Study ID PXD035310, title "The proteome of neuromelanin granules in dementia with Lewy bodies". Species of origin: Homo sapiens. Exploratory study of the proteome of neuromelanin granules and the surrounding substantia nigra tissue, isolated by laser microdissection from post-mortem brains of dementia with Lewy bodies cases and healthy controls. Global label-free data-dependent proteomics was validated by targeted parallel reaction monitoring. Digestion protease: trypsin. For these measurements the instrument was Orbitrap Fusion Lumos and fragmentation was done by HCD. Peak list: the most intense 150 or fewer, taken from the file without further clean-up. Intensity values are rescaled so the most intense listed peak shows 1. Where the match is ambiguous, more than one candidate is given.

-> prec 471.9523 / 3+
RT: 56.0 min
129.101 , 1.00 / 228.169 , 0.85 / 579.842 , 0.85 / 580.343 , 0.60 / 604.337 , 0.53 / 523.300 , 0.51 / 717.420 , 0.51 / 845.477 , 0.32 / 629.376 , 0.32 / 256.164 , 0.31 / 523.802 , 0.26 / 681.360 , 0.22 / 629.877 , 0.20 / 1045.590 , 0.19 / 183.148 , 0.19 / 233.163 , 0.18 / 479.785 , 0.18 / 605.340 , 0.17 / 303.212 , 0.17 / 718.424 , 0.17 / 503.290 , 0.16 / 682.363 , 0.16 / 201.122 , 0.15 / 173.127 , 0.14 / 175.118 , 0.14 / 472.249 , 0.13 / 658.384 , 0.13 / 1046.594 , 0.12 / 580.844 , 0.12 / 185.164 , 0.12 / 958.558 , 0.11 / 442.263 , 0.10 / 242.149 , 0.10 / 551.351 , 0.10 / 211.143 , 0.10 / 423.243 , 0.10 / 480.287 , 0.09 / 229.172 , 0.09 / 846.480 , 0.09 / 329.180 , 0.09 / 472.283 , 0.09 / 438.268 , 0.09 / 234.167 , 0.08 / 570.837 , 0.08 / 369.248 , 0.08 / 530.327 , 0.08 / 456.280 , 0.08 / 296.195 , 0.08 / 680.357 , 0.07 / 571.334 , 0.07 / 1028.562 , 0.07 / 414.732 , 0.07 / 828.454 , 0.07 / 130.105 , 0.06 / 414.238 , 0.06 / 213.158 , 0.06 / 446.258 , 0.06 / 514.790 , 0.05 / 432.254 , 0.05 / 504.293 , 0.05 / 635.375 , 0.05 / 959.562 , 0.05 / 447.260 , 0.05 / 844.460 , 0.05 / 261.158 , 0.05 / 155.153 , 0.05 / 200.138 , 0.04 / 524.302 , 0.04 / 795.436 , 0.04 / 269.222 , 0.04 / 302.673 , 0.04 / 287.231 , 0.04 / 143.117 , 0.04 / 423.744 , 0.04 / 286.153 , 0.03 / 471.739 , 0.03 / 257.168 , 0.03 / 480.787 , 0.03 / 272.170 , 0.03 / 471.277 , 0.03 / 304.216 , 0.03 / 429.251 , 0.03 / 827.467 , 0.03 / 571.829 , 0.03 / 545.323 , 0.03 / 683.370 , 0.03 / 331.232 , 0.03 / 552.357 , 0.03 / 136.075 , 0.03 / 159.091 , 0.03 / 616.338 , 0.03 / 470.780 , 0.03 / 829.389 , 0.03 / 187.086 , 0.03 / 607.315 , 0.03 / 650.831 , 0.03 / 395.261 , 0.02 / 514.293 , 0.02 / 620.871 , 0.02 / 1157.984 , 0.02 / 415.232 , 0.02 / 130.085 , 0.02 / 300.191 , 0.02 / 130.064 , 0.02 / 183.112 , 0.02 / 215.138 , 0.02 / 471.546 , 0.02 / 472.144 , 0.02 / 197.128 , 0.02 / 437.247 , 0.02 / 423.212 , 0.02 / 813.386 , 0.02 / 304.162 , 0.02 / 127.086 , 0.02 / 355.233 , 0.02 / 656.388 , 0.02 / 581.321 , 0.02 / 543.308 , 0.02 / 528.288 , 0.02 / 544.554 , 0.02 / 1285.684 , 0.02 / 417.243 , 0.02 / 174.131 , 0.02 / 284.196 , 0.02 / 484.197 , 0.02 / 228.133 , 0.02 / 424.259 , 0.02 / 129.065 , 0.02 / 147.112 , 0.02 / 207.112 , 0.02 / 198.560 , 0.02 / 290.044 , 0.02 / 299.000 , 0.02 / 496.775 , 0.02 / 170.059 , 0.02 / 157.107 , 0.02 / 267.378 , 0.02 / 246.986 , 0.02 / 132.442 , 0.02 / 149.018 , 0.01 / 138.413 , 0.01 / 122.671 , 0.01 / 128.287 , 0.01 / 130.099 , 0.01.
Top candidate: (+57.02)-VVISLQLTAEKR
Match confidence: strong, 85%
Calculated mass: 1412.8351 Da
Precursor error: -0.0 ppm
Protein: Peroxiredoxin-6 (PRDX6, P30041)
Position in protein: 163-174
Taxon: Homo sapiens
Measured neutral mass: 1412.835 Da
Fragment matches:
mz,ion
129.101,a1
157.107,y1-H2O
173.127,internal-IS-CO
174.131,internal-IS-CO M+1
175.118,y1
183.112,internal-IS-H2O
185.164,internal-VI-CO
197.128,internal-LT-H2O
201.122,internal-IS
213.158,internal-VI
215.138,internal-LT
228.169,a2
229.172,a2 M+1
242.149,internal-LQ
256.164,b2
257.168,b2 M+1
300.191,internal-VIS
302.673,y5++
303.212,y2
304.216,y2 M+1
329.180,internal-SLQ
355.233,internal-LQL
369.248,b3
414.732,y7-NH3++
415.232,y7-NH3++ M+1
423.243,y7++
423.744,y7++ M+1
432.254,y3
438.268,b4-H2O
442.263,internal-ISLQ
456.280,b4
479.785,y8++
480.287,y8++ M+1
480.787,y8++ M+2
503.290,y4
504.293,y4 M+1
514.293,y9-H2O++
514.790,y9-NH3++
523.300,y9++
523.802,y9++ M+1
524.302,y9++ M+2
551.351,b5-H2O
552.357,b5-H2O M+1
570.837,y10-H2O++
571.334,y10-H2O++ M+1
579.842,y10++
580.343,y10++ M+1
580.844,y10++ M+2
604.337,y5
605.340,y5 M+1
629.376,y11++
629.877,y11++ M+1
717.420,y6
718.424,y6 M+1
827.467,y7-H2O
828.454,y7-NH3
845.477,y7
846.480,y7 M+1
958.558,y8
959.562,y8 M+1
1028.562,y9-NH3
1045.590,y9
1046.594,y9 M+1